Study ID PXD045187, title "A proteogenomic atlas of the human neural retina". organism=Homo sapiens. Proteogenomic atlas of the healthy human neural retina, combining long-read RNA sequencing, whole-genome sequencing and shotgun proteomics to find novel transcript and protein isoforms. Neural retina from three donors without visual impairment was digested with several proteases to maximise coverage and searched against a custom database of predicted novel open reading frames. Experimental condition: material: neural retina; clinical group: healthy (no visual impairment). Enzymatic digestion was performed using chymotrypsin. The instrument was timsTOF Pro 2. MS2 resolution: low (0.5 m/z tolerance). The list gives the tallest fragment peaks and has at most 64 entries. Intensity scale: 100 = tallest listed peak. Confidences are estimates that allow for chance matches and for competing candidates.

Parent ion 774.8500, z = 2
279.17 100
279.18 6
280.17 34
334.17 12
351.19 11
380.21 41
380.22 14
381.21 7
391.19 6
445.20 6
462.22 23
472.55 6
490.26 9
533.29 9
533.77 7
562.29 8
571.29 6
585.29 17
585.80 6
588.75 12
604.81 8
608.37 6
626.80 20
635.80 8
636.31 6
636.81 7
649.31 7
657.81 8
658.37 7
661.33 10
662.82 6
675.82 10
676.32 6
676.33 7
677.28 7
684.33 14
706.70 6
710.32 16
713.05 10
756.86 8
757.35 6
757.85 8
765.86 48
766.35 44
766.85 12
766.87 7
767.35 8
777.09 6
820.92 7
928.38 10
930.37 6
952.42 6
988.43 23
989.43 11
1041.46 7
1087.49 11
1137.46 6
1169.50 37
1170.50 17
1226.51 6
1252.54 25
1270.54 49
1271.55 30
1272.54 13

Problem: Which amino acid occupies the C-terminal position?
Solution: Y = tyrosine.

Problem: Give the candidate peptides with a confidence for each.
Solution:
- AFDQVDDHLQTPY 99%

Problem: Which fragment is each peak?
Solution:
y2 +PY 279.17
y3 +T 380.21
y8 988.43
y9 +V 1087.49
y10++ +Q 608.37
b3 +AFD 334.17
b4 +Q 462.22
b6 +VD 676.33
b8 +DH 928.38
b9 +L 1041.46
b10 +Q 1169.50
b10++ 585.29
b11 +T 1270.54
b11++ 635.80
b12++ +P 684.33
y4-H2O 490.26
b4-NH3 445.20
b6-H2O 658.37
b11-H2O 1252.54
a5 533.29
prec-H2O++ 765.86
y8 M+1 989.43
b10 M+1 1170.50
b11 M+1 1271.55